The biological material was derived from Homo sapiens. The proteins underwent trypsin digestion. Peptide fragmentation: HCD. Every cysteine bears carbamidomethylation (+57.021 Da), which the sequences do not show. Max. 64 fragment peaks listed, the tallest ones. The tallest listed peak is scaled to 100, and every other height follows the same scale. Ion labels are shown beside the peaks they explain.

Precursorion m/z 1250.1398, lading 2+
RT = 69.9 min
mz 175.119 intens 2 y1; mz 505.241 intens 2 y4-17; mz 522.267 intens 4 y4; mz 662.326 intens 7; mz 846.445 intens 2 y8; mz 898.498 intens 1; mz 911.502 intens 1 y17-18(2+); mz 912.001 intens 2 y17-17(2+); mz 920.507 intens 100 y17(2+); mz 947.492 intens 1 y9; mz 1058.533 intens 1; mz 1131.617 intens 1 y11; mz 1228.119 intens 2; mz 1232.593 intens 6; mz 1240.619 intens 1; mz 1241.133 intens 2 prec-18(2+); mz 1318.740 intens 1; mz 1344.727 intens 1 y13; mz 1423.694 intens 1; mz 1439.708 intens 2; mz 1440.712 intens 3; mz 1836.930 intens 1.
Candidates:
* TQWEDPRLENVAITGPAVPYSR - fairly confident, 90%
Chemical formula: C111H171N31O35
Monoisotopic mass: 2498.2554 Da
Taxon: Homo sapiens
Observed mass: 2498.265 Da